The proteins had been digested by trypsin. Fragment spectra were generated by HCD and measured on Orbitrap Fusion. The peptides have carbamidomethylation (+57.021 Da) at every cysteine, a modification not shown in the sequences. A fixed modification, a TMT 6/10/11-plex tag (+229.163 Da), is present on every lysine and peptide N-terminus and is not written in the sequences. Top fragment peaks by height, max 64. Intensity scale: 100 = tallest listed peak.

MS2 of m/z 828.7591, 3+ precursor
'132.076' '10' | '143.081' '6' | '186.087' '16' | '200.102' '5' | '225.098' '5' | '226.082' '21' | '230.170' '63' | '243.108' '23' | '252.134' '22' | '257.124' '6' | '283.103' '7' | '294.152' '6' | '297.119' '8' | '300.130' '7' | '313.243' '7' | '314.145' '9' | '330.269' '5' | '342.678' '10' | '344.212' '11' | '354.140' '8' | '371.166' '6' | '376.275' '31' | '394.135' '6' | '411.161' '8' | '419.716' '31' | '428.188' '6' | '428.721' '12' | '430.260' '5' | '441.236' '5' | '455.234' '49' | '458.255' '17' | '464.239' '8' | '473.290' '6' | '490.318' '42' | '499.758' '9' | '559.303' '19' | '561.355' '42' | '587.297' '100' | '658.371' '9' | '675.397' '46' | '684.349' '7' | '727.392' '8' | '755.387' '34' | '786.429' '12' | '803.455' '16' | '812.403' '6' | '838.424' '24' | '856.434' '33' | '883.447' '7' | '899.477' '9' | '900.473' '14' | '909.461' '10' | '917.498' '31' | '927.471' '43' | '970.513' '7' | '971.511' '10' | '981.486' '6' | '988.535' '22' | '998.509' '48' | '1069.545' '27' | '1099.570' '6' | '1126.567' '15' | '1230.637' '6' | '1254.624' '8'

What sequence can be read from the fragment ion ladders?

From precursor m/z 828.7591 and charge 3+, the neutral mass comes to 2483.255 Da.

The y series goes from the C-terminus, and its starting value is water plus a proton (19.018):
y1 376.275: +357.257 = K(+229.16)
y2 490.318: +114.043 = N
y3 561.355: +71.037 = A
y4 675.397: +114.042 = N
y5 803.455: +128.058 = Q
y6 917.498: +114.043 = N
y7 988.535: +71.037 = A
y9 1230.637: +242.102 = maybe N + Q; order not shown
Remainder from the last y ion to MH+: 1253.63 = an unresolved gap

b-ion series, N-terminus onward, starting at 1.007 (a proton):
b1 344.212: +343.205 = N with the terminal +229.16
b2 458.255: +114.043 = N
b3 587.297: +129.042 = E
b4 684.349: +97.052 = P
b5 755.387: +71.038 = A
b6 856.434: +101.047 = T
b7 927.471: +71.037 = A
b8 998.509: +71.038 = A
b9 1069.545: +71.036 = A
b10 1126.567: +57.022 = G
b11 1254.624: +128.057 = Q

That gives NNEPATAAAGQ(242.102 Da)ANQNANK; these steps do not settle the rest.

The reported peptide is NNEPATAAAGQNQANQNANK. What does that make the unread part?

- NQ: calculated 242.102, observed 242.102
The peptide's calculated mass is 2483.252 Da.

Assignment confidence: confident, 99%
Labelled peaks: internal-AA at 143.081, internal-GQ at 186.087, internal-QA at 200.102, tag ion at 230.170, internal-QN at 243.108, internal-AGQ at 257.124, internal-GQN at 300.130, internal-NQA at 314.145, b1 at 344.212, internal-QNQ at 371.166, y1 at 376.275, internal-GQNQ at 428.188, a2 at 430.260, b2 at 458.255, y2-NH3 at 473.290, y2 at 490.318, a3 at 559.303, y3 at 561.355, b3 at 587.297, y4-NH3 at 658.371, y4 at 675.397, b4 at 684.349, a5 at 727.392, b5 at 755.387, y5-NH3 at 786.429, y5 at 803.455, b6-H2O at 838.424, b6 at 856.434, a7 at 899.477, y6-NH3 at 900.473, b7-H2O at 909.461, y6 at 917.498, b7 at 927.471, a8 at 970.513, y7-NH3 at 971.511, b8-NH3 at 981.486, y7 at 988.535, b8 at 998.509, b9 at 1069.545, y8-NH3 at 1099.570, b10 at 1126.567, y9 at 1230.637, b11 at 1254.624